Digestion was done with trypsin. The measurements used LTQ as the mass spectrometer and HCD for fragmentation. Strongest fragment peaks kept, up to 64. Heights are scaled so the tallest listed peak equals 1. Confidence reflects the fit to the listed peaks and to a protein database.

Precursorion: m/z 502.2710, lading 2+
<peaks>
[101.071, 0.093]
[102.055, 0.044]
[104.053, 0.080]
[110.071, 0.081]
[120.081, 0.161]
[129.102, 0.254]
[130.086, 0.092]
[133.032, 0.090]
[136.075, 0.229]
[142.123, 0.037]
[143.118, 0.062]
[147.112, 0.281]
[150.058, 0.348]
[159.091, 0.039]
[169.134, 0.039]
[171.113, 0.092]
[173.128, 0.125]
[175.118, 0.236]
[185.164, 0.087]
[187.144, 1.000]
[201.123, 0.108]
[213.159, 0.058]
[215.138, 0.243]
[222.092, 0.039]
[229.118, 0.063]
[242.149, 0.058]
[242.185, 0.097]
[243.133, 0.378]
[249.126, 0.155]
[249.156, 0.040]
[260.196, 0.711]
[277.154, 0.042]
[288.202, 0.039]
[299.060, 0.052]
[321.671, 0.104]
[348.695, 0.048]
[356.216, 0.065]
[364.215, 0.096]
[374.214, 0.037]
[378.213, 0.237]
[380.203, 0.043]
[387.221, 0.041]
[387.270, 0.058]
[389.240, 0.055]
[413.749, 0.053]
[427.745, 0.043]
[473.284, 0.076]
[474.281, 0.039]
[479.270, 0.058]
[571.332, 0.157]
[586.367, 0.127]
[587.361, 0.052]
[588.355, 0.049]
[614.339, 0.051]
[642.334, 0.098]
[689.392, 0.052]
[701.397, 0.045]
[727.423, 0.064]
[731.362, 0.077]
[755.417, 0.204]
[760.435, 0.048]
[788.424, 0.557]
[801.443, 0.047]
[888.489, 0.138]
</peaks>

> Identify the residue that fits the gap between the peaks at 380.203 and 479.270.
The spacing comes out at 99.067. That corresponds to valine (V), residue mass 99.068.

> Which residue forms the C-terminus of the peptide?
Methionine, written M.

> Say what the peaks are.
y1 = 150.058, y2 = 249.126, b3 = 380.203, b4 = 479.270, b5 = 642.334, b5²⁺ = 321.671, b6 = 755.417, b6²⁺ = 378.213, b7²⁺ = 427.745, a5 = 614.339, a6 = 727.423, immonium M = 104.053, immonium H = 110.071, immonium Y = 136.075

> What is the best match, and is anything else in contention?
KNHVYLVM, 0.98

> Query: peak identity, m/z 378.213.
The signal at m/z 378.213 is annotated b6²⁺: the first 6 residues (KNHVYL), charge 2+.

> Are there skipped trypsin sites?
Cleavage was missed after K1, for a total of 1.

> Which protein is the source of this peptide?
Nitrilase 1 (NIT1, P32961), residues 116 to 123 (other genes whose proteins hold it: 2).

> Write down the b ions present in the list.
b3, b4, b5, b6 and b7.